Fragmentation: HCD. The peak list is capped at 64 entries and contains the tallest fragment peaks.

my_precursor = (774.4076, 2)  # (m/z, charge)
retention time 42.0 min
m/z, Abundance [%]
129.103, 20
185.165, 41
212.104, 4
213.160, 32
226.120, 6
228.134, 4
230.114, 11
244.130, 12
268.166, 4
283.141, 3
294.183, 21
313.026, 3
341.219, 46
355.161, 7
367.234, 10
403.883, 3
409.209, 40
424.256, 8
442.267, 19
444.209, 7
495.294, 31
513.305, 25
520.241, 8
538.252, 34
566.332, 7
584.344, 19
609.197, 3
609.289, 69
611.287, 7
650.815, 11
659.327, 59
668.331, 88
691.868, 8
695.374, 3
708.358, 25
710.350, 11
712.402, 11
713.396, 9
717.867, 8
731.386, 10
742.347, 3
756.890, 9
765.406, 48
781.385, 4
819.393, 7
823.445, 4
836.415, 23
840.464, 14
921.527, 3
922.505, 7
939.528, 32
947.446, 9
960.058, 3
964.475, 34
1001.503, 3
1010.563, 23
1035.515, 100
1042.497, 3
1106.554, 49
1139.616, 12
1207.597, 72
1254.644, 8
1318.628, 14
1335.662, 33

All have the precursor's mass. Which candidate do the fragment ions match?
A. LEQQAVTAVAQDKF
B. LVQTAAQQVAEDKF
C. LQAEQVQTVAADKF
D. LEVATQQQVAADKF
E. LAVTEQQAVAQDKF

Candidate B, LVQTAAQQVAEDKF.

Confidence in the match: 0.99
Ion assignments: 185.165 (a2), 212.104 (internal QT-H2O), 213.160 (b2), 228.134 (internal VQ), 230.114 (internal QT), 244.130 (internal DK), 294.183 (y2), 341.219 (b3), 409.209 (y3), 424.256 (b4-H2O), 442.267 (b4), 444.209 (internal AEDK), 495.294 (b5-H2O), 513.305 (b5), 520.241 (y4-H2O), 538.252 (y4), 566.332 (b6-H2O), 584.344 (b6), 609.289 (y5), 659.327 (y12-H2O²⁺), 668.331 (y12²⁺), 691.868 (b13²⁺), 695.374 (b7-NH3), 708.358 (y6), 712.402 (b7), 717.867 (y13²⁺), 765.406 (prec-H2O²⁺), 819.393 (y7-NH3), 836.415 (y7), 840.464 (b8), 921.527 (b9-H2O), 922.505 (b9-NH3), 939.528 (b9), 947.446 (y8-NH3), 964.475 (y8), 1010.563 (b10), 1035.515 (y9), 1106.554 (y10), 1139.616 (b11), 1207.597 (y11), 1254.644 (b12), 1318.628 (y12-NH3), 1335.662 (y12)